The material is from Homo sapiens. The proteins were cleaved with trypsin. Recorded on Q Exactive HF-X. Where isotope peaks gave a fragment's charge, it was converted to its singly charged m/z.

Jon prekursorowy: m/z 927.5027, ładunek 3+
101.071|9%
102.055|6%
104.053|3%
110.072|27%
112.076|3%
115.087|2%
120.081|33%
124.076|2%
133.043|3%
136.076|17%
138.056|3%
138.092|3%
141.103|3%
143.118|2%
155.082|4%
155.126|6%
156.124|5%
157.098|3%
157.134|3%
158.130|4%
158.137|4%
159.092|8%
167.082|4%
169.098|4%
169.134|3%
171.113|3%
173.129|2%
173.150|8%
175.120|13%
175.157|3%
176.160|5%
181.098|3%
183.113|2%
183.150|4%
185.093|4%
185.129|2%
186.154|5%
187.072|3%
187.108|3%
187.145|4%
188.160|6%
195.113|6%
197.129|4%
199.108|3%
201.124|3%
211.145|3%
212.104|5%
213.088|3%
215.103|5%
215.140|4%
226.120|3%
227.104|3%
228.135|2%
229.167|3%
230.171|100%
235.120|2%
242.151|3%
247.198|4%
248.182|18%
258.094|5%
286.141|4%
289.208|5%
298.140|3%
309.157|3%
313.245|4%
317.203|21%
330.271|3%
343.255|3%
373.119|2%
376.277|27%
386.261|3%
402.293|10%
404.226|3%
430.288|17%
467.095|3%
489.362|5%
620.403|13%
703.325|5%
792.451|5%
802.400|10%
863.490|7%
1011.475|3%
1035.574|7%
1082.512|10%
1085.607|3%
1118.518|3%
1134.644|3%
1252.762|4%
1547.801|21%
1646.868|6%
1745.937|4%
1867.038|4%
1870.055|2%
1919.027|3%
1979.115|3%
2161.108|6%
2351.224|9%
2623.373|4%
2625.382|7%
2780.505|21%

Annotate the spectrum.
230.171	whole tag
376.277	y1
317.203	b1
2780.505	p
1547.801	b9
430.288	b2
620.403	y3
802.400	b5
402.293	a2
2351.224	y17
1035.574	y8
863.490	y6
2161.108	b16
1646.868	b10
792.451	y5
489.362	y2
289.208	a1
1745.937	b11
133.043	immonium C(cam)
1979.115	y14
1134.644	y9
104.053	immonium M
373.119	int(PC(cam)D)

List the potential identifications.
(tmt)-SLPC(cam)DIC(cam)K(tmt)DVVTAAGDMLK(tmt)
ID confidence: 99%
Alternatives: none

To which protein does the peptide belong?
Prosaposin (PSAP, P07602), residues 60 to 78.